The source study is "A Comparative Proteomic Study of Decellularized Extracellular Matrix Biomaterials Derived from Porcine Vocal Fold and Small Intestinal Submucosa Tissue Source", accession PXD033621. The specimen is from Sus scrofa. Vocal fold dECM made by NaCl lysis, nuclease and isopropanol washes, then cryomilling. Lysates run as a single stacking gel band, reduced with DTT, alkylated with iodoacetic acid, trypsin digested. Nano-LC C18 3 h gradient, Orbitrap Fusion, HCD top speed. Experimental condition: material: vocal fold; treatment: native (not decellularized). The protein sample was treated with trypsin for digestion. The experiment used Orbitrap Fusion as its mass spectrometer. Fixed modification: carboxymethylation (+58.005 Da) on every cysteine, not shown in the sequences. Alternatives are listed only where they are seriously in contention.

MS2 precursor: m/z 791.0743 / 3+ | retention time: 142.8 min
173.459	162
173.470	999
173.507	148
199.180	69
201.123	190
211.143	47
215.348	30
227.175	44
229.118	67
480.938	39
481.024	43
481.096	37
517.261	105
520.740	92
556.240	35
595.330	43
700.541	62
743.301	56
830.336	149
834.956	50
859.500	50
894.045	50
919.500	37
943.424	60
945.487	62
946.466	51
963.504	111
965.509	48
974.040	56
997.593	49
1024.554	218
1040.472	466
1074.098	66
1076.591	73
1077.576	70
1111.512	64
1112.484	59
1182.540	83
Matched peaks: 743.301 (y7); 830.336 (y8); 943.424 (y9); 1040.472 (y10); 520.740 (y10²⁺); 1111.512 (y11); 1182.540 (y12); 227.175 (b2); 963.504 (b9); 1076.591 (b10); 945.487 (b9-H2O); 946.466 (b9-NH3); 199.180 (a2)
Possible identities:
1) IITVNSFMGIIAAPLSGGYCASK: probable
Molecular formula: C106H171N25O32S2 | Theoretical neutral mass: 2370.1963 Da | Precursor mass error: +2.0 ppm | Share of listed intensity explained: 33% | Organism: Sus scrofa | Neutral mass: 2370.201 Da